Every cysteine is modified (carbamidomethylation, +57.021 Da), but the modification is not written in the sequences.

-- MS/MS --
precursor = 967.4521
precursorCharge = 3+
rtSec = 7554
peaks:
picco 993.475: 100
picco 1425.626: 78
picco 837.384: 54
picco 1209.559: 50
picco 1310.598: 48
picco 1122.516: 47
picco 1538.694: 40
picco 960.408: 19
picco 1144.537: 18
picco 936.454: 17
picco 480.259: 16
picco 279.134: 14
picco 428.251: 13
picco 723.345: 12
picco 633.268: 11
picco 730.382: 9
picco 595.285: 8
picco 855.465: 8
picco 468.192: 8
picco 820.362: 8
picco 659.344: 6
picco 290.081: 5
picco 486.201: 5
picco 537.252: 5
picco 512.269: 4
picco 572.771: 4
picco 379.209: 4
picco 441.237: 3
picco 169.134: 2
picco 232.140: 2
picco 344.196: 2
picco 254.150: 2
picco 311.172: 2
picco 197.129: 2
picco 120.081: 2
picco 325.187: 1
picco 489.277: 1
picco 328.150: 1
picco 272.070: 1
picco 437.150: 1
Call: ECPVFPTELAFALDTSEGVNQDTFGR
Match confidence: very high, 99%
Modified residues: only the fixed ones
Mass error: +0.4 ppm
Share of listed intensity explained: 90%
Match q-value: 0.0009
Species: Homo sapiens
Neutral mass: 2899.334 Da
Termini: one end was not made by the enzyme
Fragment ions:
immonium F: 120.081
PV-CO internal: 169.134
PV internal: 197.129
y(2)+: 232.140
b(2)-H2O+: 272.070
b(2)+: 290.081
PTE internal: 328.150
PVF internal: 344.196
y(3)+: 379.209
PTEL internal: 441.237
b(4)-H2O+: 468.192
y(4)+: 480.259
b(4)+: 486.201
PTELA internal: 512.269
y(5)+: 595.285
b(5)+: 633.268
PTELAF internal: 659.344
y(6)+: 723.345
y(7)-NH3+: 820.362
y(7)+: 837.384
y(8)+: 936.454
b(8)+: 960.408
y(9)+: 993.475
y(10)+: 1122.516
b(10)+: 1144.537
y(11)+: 1209.559
y(12)+: 1310.598
y(13)+: 1425.626
y(14)+: 1538.694

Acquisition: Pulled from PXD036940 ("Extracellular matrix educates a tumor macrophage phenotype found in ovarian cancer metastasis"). The sample comes from Homo sapiens. Decellularized tissue sections; ECM enriched, solubilized in 8 M urea, reduced, alkylated, Lys-C and trypsin digested; label-free nanoUPLC-MS/MS (Orbitrap), Mascot search. Sample conditions: clinical group: ovarian cancer metastasis; extract: ECM enrichment, urea solubilization, trypsin digest. The enzyme used for digestion was trypsin. The measurements were made on Q Exactive.